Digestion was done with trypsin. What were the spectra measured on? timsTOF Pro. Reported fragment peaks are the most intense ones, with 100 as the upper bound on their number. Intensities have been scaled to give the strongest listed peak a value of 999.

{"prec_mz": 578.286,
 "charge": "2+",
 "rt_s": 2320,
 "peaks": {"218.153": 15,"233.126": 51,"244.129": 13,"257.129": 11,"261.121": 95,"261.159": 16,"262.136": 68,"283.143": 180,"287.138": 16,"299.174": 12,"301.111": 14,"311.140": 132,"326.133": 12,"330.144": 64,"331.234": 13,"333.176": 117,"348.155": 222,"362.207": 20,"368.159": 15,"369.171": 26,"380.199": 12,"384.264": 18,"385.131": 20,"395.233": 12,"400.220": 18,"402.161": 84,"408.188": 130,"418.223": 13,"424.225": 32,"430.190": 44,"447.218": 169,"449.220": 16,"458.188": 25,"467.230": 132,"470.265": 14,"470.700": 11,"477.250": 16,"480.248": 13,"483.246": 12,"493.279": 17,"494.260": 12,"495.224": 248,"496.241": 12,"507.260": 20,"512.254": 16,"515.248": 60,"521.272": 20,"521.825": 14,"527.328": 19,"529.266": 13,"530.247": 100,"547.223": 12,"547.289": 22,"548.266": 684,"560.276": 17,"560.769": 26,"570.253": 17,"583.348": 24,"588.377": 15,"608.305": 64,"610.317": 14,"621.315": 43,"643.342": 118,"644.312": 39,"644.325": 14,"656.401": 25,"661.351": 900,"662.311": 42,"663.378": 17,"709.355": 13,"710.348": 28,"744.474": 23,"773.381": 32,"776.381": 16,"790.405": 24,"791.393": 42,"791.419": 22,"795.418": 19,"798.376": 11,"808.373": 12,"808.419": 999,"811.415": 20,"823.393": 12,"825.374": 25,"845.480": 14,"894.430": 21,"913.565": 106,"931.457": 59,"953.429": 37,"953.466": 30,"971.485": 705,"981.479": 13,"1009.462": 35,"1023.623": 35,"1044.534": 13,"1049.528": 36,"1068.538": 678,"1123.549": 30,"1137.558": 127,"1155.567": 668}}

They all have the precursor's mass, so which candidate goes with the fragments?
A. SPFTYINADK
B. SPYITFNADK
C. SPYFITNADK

Pick C, SPYFITNADK.

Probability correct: 0.99
Fragment assignments:
262.14	y2
333.18	y3
447.22	y4
548.27	y5
661.35	y6
808.42	y7
971.49	y8
1068.54	y9
348.16	b3
495.22	b4
608.31	b5
709.36	b6
823.39	b7
894.43	b8
1009.46	b9
244.13	y2-18
430.19	y4-17
643.34	y6-18
644.33	y6-17
790.41	y7-18
791.39	y7-17
953.47	y8-18
330.14	b3-18
467.23	a4
1155.57	precursor
233.13	internal PY-28
261.12	internal PY
261.16	internal FI
283.14	internal YF-28
311.14	internal YF
362.21	internal FIT
400.22	internal ITNA
402.16	internal TNAD
408.19	internal PYF
424.23	internal YFI
521.27	internal PYFI